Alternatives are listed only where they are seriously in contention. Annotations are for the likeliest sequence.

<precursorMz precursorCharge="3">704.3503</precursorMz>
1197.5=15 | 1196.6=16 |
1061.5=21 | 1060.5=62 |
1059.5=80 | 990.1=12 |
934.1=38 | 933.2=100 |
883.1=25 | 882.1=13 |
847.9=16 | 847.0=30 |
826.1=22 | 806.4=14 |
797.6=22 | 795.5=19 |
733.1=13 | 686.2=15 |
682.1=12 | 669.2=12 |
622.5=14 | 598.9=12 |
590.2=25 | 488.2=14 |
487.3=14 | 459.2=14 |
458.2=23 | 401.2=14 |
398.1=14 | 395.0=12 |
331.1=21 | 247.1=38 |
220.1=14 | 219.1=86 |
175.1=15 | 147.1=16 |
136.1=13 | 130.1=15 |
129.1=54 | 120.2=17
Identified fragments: y1 (175.1); a2 (219.1); b2 (247.1); b4-H2O (401.2); y4 (458.2); y10++ (598.9); y16+++ (622.5); y6-NH3 (669.2); y6 (686.2); y12++ (733.1); y13++ (797.6); y14++ (847.0); y16++ (933.2); y9 (1059.5); y9 isotope (1060.5); y10 (1196.6); y10 isotope (1197.5)
ID: FVTAVEMHHPEFVEPVSR
Confidence: 99%
Mods: none
Molecular formula: C96H143N25O27S
Theoretical neutral mass: 2110.0306 Da
Bonds covered: 9 of 17
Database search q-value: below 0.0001
Protein: Glutathione S-transferase kappa (gstk1.L, A0A1L8FIX2)

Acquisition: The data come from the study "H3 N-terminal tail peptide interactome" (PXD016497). Derived from Xenopus laevis. Conditions of this sample: material: egg extract; extract: biotinylated H3.3 N-terminal tail peptide pull-down, streptavidin beads. Protease used: trypsin. Mass spectrometer: Orbitrap Fusion. Fragmentation method: HCD. The fragment scans are low resolution (about ±0.5 m/z).